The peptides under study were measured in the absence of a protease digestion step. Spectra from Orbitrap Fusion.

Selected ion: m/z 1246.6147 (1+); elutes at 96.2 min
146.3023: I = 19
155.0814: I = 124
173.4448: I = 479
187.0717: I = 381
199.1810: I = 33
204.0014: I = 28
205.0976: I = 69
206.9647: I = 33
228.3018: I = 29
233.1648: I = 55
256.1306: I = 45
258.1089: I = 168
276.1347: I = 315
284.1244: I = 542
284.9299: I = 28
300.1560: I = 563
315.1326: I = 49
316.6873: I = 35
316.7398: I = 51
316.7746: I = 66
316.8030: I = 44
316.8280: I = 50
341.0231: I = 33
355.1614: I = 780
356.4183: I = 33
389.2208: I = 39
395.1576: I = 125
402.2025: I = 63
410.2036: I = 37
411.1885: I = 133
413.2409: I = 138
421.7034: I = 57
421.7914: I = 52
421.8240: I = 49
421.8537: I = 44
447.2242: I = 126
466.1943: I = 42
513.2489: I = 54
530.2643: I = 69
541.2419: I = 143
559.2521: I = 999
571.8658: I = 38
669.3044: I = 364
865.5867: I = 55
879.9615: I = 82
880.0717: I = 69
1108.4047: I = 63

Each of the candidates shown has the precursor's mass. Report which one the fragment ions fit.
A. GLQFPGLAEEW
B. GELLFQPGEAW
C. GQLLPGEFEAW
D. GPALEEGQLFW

B = GELLFQPGEAW. Number of matched b and y ions: 1 for A, 6 for B, 2 for C and 2 for D.

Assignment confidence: 99%
Fragment assignments:
205.0976  y1
276.1347  y2
559.2521  y5
187.0717  b2
300.1560  b3
413.2409  b4
541.2419  y5-18
669.3044  y6-18
155.0814  PG internal
258.1089  GEA internal
284.1244  PGE internal
355.1614  PGEA internal
389.2208  LFQ internal